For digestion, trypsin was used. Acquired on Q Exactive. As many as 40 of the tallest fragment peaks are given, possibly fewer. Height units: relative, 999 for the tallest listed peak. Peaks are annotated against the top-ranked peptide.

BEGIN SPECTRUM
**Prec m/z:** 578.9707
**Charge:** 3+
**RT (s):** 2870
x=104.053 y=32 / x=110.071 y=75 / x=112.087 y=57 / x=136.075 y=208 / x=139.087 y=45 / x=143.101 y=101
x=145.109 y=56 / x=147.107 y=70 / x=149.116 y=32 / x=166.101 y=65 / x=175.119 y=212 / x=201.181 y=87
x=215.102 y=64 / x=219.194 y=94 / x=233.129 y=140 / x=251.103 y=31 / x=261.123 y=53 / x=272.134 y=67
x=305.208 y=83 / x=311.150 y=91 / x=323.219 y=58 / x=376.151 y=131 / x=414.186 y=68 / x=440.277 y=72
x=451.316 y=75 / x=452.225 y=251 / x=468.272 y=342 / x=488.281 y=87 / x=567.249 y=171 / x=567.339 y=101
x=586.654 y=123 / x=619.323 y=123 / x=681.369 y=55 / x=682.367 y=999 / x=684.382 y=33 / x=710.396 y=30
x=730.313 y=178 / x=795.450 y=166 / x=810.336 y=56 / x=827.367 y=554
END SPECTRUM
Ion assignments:
175.119 → y1+
452.225 → y3+
567.249 → y4+
730.313 → y5+
827.367 → y6+
414.186 → y6++
468.272 → b1+
567.339 → b2+
682.367 → b3+
795.450 → b4+
272.134 → y2-NH3+
810.336 → y6-NH3+
440.277 → a1+
215.102 → int(VD)
233.129 → int(PY-CO)
261.123 → int(PY)
376.151 → int(PYD)
112.087 → imm(R-NH3)
136.075 → imm(Y)
Candidate peptides:
#1 [+304.2054]-YVDILPYDYNR [99%]
Monoisotopic mass: 1733.8931 Da; Error: -1.7 ppm; Matched intensity: 73%; Order not shown by the fragments: Y9-N10